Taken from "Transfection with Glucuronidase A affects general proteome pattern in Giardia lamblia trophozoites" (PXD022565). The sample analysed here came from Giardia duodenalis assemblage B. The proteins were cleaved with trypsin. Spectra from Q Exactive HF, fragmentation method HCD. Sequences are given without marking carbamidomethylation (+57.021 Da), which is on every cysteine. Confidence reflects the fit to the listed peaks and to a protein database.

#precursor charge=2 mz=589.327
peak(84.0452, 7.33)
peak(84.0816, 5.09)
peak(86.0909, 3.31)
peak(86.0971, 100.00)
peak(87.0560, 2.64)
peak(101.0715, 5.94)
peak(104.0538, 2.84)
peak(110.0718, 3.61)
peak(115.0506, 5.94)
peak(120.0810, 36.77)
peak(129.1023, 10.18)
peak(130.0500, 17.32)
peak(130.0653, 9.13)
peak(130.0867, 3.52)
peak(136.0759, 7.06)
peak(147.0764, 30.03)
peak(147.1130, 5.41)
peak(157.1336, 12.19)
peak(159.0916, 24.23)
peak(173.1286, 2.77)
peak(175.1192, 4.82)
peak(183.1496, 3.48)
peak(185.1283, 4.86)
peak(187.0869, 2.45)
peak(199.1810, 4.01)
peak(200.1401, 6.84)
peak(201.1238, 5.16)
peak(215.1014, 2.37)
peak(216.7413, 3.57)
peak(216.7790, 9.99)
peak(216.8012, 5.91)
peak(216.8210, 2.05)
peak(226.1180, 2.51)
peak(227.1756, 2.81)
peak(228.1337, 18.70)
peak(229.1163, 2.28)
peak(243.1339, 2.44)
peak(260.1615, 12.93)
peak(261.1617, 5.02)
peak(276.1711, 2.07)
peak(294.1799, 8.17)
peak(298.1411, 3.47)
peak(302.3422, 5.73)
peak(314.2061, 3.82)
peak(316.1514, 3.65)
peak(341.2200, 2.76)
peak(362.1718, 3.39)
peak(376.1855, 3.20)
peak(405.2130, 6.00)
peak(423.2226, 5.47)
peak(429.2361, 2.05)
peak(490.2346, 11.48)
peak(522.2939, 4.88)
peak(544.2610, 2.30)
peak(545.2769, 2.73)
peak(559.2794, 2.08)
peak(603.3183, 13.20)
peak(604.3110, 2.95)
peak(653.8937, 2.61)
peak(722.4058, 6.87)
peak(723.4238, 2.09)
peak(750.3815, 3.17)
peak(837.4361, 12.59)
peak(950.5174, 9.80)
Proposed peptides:
  [+43.0058]-AILDSLVEFK [good, 90%]
Modifications: carbamylation on the N-terminus
Calculated monoisotopic mass: 1176.6390 Da
Share of listed intensity explained: 55%
Stretches of unproven order: S5-L6
Annotated peaks: [(147.1130, "y1+ +K"), (294.1799, "y2+ +F"), (423.2226, "y3+ +E"), (522.2939, "y4+ +V"), (722.4058, "y6+ +SL"), (837.4361, "y7+ +D"), (950.5174, "y8+ +L"), (115.0506, "b1+ +[+43.0058]-A"), (228.1337, "b2+ +I"), (341.2200, "b3+ +L"), (129.1023, "y1-H2O+"), (130.0867, "y1-NH3+"), (276.1711, "y2-H2O+"), (405.2130, "y3-H2O+"), (87.0560, "a1+"), (200.1401, "a2+"), (173.1286, "internal SL-CO"), (199.1810, "internal IL-CO"), (201.1238, "internal SL"), (227.1756, "internal IL"), (229.1163, "internal LD"), (298.1411, "internal LDS-H2O"), (316.1514, "internal LDS"), (376.1855, "internal VEF"), (429.2361, "internal ILDS"), (84.0452, "imm. E-H2O"), (84.0816, "imm. K-NH3"), (86.0971, "imm. L/I"), (120.0810, "imm. F")]